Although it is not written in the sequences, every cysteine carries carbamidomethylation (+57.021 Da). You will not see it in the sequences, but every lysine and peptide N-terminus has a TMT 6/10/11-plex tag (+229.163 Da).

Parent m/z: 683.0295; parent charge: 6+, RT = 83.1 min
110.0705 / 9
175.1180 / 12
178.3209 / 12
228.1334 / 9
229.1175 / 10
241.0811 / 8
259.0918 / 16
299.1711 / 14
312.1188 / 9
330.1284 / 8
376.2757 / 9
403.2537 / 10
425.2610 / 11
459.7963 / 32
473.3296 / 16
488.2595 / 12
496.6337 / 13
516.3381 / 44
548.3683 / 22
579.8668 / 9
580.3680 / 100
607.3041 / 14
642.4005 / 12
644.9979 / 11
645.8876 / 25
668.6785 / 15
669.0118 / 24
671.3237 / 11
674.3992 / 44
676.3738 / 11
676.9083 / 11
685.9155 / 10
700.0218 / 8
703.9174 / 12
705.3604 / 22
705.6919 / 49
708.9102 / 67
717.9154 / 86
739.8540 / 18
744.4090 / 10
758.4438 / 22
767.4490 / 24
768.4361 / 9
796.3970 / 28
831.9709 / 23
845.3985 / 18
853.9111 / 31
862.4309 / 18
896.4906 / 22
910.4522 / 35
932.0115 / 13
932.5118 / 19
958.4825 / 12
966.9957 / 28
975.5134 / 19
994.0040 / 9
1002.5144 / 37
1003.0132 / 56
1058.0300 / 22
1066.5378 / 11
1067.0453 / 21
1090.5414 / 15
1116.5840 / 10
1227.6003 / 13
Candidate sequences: {"KM[+15.9949]ALIQMGSVEEAVQALIDLHNHDLGENHHLR": "confident"}
Mass error: -1.7 ppm; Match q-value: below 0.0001; From protein: Polypyrimidine tract-binding protein 1 (PTBP1, P26599); Location: 518-549; Organism: Homo sapiens; Residues the ladder does not order: K1-A3, G26-H29, H30-L31
What each peak is: immonium H = 110.0705, y1 = 175.1180, internal VQ = 228.1334, internal VE = 229.1175, internal EE-H2O = 241.0811, internal EE = 259.0918, internal AVQ = 299.1711, internal EEA-H2O = 312.1188, internal EEA = 330.1284, b3++ = 403.2537, y3 = 425.2610, b4++ = 459.7963, y8++ = 488.2595, b5++ = 516.3381, b6++ = 580.3680, y15+++ = 607.3041, y16+++ = 644.9979, b7++ = 645.8876, y17+++ = 668.6785, y17+++ M+1 = 669.0118, y11++ = 671.3237, b8++ = 674.3992, b9-H2O++ = 708.9102, b9++ = 717.9154, y12++ = 739.8540, b10-H2O++ = 758.4438, b10++ = 767.4490, y13++ = 796.3970, b11++ = 831.9709, y7-NH3 = 845.3985, y14++ = 853.9111, y7 = 862.4309, b12++ = 896.4906, y15++ = 910.4522, b13++ = 932.0115, b13++ M+1 = 932.5118, y8-NH3 = 958.4825, y16++ = 966.9957, y8 = 975.5134, y17-NH3++ = 994.0040, y17++ = 1002.5144, y17++ M+1 = 1003.0132, y18-NH3++ = 1058.0300, y18++ = 1066.5378, y18++ M+1 = 1067.0453, y9 = 1090.5414, y10 = 1227.6003

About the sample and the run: Biological source: Homo sapiens. Sample conditions: material: cultured cells. The proteins underwent trypsin digestion. The instrument was Orbitrap Fusion Lumos, and the fragmentation method was HCD.